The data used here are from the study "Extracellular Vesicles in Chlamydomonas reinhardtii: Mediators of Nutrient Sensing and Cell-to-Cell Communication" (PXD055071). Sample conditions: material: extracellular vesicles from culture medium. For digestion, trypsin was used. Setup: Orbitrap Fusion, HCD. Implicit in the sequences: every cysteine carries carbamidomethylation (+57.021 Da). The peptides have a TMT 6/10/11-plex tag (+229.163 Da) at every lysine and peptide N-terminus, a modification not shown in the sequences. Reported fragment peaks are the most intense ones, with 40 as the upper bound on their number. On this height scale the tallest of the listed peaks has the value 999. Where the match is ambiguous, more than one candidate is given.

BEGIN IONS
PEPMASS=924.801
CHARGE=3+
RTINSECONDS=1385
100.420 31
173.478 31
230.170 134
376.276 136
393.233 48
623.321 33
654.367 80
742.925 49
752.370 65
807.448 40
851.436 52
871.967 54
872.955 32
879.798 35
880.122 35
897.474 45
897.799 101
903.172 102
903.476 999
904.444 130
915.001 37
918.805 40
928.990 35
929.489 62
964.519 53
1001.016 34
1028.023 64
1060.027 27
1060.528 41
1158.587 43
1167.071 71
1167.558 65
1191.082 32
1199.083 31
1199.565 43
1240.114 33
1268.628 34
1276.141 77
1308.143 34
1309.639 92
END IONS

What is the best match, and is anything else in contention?
1) YTEEVIYKEENM[Oxidation]DYDK	99%

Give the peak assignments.
* 230.170 = tag ion
* 376.276 = y1
* 393.233 = b1
* 623.321 = b3
* 654.367 = y3
* 742.925 = b8^2
* 752.370 = b4
* 807.448 = b9^2
* 851.436 = b5
* 871.967 = b10^2
* 918.805 = precursor-18^3
* 928.990 = b11^2
* 929.489 = b11^2 isotope
* 964.519 = b6
* 1060.027 = b13^2
* 1060.528 = b13^2 isotope

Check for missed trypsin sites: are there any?
1 (after K8).

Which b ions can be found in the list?
b1, b3, b4, b5, b6, b8, b9, b10, b11 and b13.